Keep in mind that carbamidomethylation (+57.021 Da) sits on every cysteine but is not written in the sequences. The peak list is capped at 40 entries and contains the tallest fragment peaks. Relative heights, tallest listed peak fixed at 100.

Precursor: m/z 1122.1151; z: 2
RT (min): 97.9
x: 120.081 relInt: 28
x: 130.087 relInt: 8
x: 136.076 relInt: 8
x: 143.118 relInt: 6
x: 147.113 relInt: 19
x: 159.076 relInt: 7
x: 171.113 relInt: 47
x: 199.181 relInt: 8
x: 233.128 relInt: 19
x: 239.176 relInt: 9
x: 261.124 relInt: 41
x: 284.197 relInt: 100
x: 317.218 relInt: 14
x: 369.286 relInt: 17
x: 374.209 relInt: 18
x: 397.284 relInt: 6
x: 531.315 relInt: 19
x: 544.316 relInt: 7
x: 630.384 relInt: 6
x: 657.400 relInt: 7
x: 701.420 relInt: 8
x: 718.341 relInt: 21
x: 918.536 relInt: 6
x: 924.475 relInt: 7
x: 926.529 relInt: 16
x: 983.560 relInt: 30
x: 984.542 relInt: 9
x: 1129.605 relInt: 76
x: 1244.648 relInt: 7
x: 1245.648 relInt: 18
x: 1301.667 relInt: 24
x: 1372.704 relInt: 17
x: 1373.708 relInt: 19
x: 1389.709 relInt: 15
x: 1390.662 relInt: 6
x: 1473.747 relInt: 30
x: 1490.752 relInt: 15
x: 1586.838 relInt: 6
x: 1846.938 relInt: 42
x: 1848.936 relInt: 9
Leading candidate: VALIPYITAGDPDLATTAEALK (high, 99%)
Calculated mass: 2242.2097 Da | Share of listed intensity explained: 69% | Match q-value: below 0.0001 | From protein: Uncharacterized protein (LOC101255433, A0A3Q7EP38) | Residues: 99-120 | Measured neutral mass: 2242.216 Da | Order not shown by the fragments: V1-A2, P5-Y6, P12-T17, A18-L21
Ions assigned: b3 at 284.20, y11 at 1129.61, b2 at 171.11, y18 at 1846.94, internal PY at 261.12, y15 at 1473.75, y13 at 1301.67, internal PY-CO at 233.13, y1 at 147.11, y14 isotope at 1373.71, y5 at 531.32, internal IPY at 374.21, y14 at 1372.70, a4 at 369.29, y1-NH3 at 130.09, imm Y at 136.08, y12 at 1244.65, b6 at 657.40, b4 at 397.28, y16 at 1586.84, a2 at 143.12

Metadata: The analysed material came from Solanum lycopersicum. The sample: strain: Micro-Tom; material: stamens from 10 mm floral buds. Enzyme: trypsin. Instrument for these spectra: Q Exactive.